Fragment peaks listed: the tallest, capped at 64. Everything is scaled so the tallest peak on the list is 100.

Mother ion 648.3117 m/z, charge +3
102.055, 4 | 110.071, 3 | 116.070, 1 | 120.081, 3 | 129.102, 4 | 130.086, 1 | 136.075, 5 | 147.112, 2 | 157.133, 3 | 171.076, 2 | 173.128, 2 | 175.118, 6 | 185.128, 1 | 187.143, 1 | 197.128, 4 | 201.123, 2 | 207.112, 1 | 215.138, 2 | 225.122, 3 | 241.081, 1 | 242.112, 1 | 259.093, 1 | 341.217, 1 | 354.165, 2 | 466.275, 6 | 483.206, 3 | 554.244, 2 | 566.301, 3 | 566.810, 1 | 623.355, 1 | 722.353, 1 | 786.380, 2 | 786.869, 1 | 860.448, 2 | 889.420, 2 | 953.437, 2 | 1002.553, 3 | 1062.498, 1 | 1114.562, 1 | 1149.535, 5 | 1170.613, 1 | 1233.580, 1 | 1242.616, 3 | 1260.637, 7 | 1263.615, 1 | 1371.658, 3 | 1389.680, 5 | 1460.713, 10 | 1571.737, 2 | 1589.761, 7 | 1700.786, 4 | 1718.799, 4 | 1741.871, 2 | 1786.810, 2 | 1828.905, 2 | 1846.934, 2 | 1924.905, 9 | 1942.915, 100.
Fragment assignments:
102.055	imm E
175.118	y1
197.128	a2
207.112	b2-H2O
225.122	b2
354.165	b3
483.206	b4
554.244	b5
566.301	y10 2+
722.353	y13-NH3 2+
786.380	y14-H2O 2+
786.869	y14-NH3 2+
1002.553	y9
1114.562	y10-NH3
1242.616	y11-H2O
1260.637	y11
1371.658	y12-H2O
1389.680	y12
1460.713	y13
1571.737	y14-H2O
1589.761	y14
1700.786	y15-H2O
1718.799	y15
1942.915	precursor
Proposed sequence: (pyro)-QLEEAEEEATRANASRR
Est. probability: 99%
Molecular formula: C77H127N27O32
Monoisotopic mass: 1941.9140 Da
Intensity explained: 70%
Bond coverage: 8 of 16
Source protein: Myosin-10 (MYH10, P35580)
Organism: Homo sapiens
Observed mass: 1941.913 Da
Order not shown by the fragments: Q1-L2, A9-R16

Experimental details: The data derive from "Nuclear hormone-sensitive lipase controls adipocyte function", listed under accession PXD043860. Derived from Homo sapiens. Proteins were cut into peptides with trypsin. The instrument was Q Exactive. Fragments with a clear isotope pattern were recalculated as singly charged ions.